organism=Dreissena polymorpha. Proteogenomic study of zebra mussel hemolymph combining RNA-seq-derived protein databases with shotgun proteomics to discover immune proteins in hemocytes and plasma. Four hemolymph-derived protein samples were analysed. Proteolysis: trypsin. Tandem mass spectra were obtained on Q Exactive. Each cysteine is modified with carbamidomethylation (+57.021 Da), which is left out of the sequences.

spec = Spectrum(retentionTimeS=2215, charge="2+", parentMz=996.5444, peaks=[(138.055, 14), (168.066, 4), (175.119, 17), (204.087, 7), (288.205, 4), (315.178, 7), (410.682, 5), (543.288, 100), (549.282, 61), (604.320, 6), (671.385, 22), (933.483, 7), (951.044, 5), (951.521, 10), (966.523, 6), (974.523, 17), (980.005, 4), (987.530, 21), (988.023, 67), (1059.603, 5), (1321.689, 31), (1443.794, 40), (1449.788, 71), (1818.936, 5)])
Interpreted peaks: y1 175.119, y2 288.205, b3 315.178, b5 543.288, y4 549.282, b6 671.385, y8 933.483, precursor-H2O²⁺ 987.530, precursor-NH3²⁺ 988.023, b9 1059.603, y11 1321.689, b13 1443.794, y12 1449.788
Rank 1: TGRLDKPYKGVIDCTLR
Confidence: 0.90
Modifications: only the fixed ones | Formula: C86H146N26O26S | Monoisotopic mass: 1991.0622 Da | Error: +6.0 ppm | Intensity explained: 84% | Cleavages seen: 7 of 16 | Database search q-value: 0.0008 | Organism: Dreissena polymorpha